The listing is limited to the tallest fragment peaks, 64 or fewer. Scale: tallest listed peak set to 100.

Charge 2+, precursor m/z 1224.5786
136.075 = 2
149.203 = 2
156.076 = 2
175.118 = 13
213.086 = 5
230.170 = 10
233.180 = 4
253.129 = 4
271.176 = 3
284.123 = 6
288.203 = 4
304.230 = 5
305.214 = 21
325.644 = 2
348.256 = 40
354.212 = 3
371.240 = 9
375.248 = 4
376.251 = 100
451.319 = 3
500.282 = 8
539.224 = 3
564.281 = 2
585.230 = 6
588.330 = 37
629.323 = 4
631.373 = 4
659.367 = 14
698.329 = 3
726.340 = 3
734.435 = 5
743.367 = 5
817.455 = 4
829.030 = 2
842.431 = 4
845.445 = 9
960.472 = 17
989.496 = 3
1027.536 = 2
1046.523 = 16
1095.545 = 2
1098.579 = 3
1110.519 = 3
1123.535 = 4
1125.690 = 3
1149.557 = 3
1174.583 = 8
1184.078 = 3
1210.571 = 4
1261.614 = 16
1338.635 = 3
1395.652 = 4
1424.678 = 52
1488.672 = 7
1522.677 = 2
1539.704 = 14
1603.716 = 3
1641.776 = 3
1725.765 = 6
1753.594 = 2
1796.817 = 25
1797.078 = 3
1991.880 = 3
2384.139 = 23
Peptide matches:
1. (+304.21)-APDAWDYSQGFVNEEM(+15.99)IR 99%
Mods: a TMTpro tag on the N-terminus and oxidation on M16
Elemental formula: C102[13C]7H159N25[15N]2O35S
Calculated mass: 2447.1388 Da
Bond coverage: 13 of 17
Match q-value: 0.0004
From protein: NADH-cytochrome b5 reductase 3 (Cyb5r3, Q9DCN2)
Protein's organism: Mus musculus
Order not shown by the fragments: P2-D3, F11-V12, N13-E14, E15-M16
Identified fragments:
376.25  b1
1424.68  y12-CH4SO
348.26  a1
588.33  b3
1796.82  y15-CH4SO
305.21  whole tag
960.47  b6
1261.61  y11-CH4SO
1046.52  y9-CH4SO
659.37  b4
1539.70  y13-CH4SO
175.12  y1
845.45  b5
371.24  y3-CH4SO
1174.58  y10-CH4SO
500.28  y4-CH4SO
1488.67  y12
284.12  internal PDA
585.23  internal PDAWD
213.09  internal PD
743.37  y6-CH4SO
1123.54  b7
629.32  y5-CH4SO
1395.65  b10
817.46  a5
842.43  y7-CH4SO
1210.57  b8
631.37  a4
288.20  y2
1338.64  b9
1641.78  b12
1110.52  y9
1603.72  y13
271.18  y2-NH3
1095.55  a7
136.08  imm(Y)
564.28  y4

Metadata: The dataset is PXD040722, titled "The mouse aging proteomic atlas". Species: Mus musculus. Experimental condition: strain: C57BL/6J; genotype: wild type; mixed in run: ages 6, 15, 24 and 30 months. Digestion protease: trypsin. The instrument used was Orbitrap Fusion Lumos.